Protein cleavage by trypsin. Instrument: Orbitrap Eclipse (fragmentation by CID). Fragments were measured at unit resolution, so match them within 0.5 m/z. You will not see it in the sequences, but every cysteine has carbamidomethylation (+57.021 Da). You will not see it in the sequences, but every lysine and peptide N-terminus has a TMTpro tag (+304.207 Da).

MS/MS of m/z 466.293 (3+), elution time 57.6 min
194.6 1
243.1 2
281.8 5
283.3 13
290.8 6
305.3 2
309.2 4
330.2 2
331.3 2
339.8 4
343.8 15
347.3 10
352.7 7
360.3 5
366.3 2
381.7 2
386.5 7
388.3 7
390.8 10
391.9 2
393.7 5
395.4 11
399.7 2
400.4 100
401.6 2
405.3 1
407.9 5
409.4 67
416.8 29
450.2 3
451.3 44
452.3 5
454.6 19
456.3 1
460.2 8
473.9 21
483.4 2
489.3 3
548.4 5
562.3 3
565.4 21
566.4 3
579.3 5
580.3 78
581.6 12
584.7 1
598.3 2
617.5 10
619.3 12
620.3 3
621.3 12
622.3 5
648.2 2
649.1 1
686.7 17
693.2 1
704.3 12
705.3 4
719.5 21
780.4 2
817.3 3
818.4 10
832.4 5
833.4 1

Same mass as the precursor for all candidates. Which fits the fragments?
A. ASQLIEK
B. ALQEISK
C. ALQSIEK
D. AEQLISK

C, that is, ALQSIEK.

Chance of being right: 99%
Explained peaks:
b5-H2O^2	400.4
y2	580.3
b5^2	409.4
y1	451.3
b6^2	473.9
y5^2	454.6
b4-H2O^2	343.8
b4	704.3
y4^2	390.8
y3^2	347.3
b3	617.5
precursor-H2O^3	460.2
b4^2	352.7
y2^2	290.8
y1 13C	452.3
b4 13C	705.3
b5	817.3
b2	489.3
y2-H2O	562.3